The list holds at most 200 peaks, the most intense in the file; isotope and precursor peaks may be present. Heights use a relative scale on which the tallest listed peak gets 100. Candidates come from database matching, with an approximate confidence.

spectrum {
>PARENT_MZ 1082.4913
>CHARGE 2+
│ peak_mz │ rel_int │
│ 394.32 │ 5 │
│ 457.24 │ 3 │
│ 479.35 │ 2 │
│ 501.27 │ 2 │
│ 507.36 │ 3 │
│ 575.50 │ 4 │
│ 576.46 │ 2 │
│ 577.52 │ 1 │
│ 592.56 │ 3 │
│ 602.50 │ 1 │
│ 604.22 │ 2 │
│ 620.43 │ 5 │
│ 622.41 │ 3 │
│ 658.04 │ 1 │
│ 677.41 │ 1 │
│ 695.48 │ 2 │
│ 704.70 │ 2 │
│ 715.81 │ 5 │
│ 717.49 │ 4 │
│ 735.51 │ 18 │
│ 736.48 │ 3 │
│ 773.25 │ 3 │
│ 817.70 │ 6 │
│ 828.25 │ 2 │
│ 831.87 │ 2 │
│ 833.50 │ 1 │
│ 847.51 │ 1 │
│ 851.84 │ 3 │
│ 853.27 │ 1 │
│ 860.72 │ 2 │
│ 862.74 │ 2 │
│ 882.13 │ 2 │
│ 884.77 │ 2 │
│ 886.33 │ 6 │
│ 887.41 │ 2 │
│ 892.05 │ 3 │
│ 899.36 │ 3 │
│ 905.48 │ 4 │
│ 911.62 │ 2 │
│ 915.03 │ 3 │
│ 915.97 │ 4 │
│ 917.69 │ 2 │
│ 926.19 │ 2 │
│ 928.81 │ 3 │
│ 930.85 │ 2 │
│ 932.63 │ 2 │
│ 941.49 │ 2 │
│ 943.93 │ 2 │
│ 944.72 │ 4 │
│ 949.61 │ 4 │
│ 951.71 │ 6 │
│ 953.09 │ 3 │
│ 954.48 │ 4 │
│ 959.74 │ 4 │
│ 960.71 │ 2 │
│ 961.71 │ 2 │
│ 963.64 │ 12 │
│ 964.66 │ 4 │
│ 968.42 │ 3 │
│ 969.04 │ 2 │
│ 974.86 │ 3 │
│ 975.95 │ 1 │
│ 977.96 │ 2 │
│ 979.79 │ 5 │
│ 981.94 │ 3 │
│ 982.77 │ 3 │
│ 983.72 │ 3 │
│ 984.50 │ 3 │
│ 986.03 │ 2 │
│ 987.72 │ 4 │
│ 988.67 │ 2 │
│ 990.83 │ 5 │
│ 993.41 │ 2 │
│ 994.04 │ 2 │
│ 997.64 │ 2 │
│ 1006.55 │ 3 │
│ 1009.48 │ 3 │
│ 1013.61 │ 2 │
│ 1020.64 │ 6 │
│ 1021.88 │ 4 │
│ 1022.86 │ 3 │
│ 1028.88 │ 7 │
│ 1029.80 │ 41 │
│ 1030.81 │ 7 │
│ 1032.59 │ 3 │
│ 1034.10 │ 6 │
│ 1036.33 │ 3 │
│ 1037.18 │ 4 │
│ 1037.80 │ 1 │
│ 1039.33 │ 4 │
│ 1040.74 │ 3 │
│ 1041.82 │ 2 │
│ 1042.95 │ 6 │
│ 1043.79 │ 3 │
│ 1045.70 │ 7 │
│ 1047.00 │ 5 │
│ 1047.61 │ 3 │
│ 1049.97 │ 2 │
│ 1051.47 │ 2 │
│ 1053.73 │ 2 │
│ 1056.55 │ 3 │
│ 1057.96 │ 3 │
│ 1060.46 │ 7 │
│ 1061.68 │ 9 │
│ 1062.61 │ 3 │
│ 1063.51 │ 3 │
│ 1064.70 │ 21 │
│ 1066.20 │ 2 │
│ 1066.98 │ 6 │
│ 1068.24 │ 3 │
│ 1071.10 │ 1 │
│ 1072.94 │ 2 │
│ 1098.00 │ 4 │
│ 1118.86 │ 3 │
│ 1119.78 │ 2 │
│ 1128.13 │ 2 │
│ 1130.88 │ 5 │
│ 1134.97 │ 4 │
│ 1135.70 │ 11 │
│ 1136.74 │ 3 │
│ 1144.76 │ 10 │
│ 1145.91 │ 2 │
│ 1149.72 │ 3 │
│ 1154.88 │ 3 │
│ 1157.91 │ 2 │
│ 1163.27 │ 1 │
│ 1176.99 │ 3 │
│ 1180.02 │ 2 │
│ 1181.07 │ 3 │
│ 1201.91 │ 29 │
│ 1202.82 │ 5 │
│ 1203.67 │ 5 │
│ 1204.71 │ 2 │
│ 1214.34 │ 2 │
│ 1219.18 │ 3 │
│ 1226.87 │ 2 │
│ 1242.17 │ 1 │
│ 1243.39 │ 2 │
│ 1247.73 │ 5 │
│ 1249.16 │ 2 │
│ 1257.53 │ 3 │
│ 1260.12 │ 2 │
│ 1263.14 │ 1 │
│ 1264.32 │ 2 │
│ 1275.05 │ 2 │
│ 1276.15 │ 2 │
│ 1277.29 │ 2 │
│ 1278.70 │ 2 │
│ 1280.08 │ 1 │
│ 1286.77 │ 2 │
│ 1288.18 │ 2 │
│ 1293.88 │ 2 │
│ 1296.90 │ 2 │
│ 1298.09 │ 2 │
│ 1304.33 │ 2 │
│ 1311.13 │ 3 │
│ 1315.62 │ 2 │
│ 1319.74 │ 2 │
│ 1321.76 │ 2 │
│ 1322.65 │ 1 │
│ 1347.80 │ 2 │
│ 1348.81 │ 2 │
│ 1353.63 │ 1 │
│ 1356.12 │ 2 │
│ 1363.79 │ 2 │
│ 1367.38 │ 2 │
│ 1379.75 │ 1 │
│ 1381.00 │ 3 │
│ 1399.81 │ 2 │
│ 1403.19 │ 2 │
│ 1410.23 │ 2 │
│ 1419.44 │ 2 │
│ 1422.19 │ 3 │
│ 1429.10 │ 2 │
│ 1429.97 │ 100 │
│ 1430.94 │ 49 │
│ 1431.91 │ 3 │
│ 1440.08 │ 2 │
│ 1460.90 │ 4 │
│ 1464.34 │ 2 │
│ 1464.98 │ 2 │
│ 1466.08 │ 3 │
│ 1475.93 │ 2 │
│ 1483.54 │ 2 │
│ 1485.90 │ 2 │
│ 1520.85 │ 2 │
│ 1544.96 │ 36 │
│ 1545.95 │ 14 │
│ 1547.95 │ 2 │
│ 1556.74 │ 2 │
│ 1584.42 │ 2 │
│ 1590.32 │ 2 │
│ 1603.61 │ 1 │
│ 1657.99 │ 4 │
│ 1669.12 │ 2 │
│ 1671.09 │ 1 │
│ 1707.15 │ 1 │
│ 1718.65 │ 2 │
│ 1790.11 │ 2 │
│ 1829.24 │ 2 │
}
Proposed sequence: YDDLLDPMGDPDLEEALSR (confidence 99%)
Modifications: none; Elemental formula: C92H142N22O36S; Explained intensity: 46%; Source protein: Complex III subunit VII (SELMODRAFT_235141, D8SUD6); Position in protein: 34-52; Taxon: Selaginella moellendorffii; Order not shown by the fragments: Y1-D3, P7-M8, P11-D12, E15-R19
Marked peaks: 575.50 = y5 | 817.70 = y7 | 1029.80 = y9 | 1144.76 = y10 | 1201.91 = y11 | 1429.97 = y13 | 1544.96 = y14 | 1657.99 = y15 | 394.32 = b3 | 507.36 = b4 | 620.43 = b5 | 735.51 = b6 | 963.64 = b8 | 1020.64 = b9 | 1135.70 = b10 | 1460.90 = b13 | 717.49 = b6-H2O | 592.56 = a5 | 1319.74 = a12 | 576.46 = y5 M+1 | 736.48 = b6 M+1 | 964.66 = b8 M+1 | 1030.81 = y9 M+1 | 1136.74 = b10 M+1 | 1145.91 = y10 M+1 | 1202.82 = y11 M+1 | 1430.94 = y13 M+1 | 1545.95 = y14 M+1

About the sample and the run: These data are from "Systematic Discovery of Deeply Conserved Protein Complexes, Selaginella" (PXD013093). Material from Selaginella moellendorffii was analysed. Experimental condition: run type: fraction series; material: green tissue; extract: native protein extract, size exclusion chromatography; fraction: SEC fraction 06. Peptides were generated by digestion with trypsin. Instrument for these spectra: Orbitrap Fusion Lumos. Fragment m/z values are accurate only to about 0.5.